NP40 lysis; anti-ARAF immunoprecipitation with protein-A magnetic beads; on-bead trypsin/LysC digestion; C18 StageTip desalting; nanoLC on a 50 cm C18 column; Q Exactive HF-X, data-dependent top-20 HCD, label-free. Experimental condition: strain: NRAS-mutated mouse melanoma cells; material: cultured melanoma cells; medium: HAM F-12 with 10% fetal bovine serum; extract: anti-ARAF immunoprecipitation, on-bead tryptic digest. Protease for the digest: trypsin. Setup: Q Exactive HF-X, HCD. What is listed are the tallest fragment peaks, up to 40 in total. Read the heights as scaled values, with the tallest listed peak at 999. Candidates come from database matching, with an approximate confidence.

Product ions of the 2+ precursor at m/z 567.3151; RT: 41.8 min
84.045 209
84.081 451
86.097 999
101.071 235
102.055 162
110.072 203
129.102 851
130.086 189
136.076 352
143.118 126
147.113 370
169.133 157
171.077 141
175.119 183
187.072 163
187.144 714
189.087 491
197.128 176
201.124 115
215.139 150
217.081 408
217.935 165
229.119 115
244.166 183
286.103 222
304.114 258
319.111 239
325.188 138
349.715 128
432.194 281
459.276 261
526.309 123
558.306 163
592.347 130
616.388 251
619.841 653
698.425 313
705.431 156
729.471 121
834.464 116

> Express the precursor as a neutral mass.
1132.616 Da, from (m/z − 1.00728) × 2.

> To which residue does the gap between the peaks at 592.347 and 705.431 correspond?
That is a gap of 113.084, so it matches leucine or isoleucine (L/I) (residue mass 113.084).

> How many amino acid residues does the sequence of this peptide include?
10 residues long.

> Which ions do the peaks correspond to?
86.097 L/I immonium, 129.102 y1-H2O+, 84.081 K-NH3 immonium, 147.113 y1+, 84.045 E-H2O immonium, 130.086 y1-NH3+, 187.072 b2+, 558.306 precursor-H2O++, 102.055 a1+, 705.431 y6+, 592.347 y5+

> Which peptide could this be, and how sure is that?
  EGLEIM(ox)IGKK (0.99)

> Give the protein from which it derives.
Ubiquitin carboxyl-terminal hydrolase CYLD (Cyld, Q80TQ2), residues 578 to 587.

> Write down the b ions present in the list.
b2.

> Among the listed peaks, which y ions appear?
y1, y5 and y6.

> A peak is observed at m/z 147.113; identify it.
At m/z 147.113: y1+, corresponding to the last residue (K), charge 1+.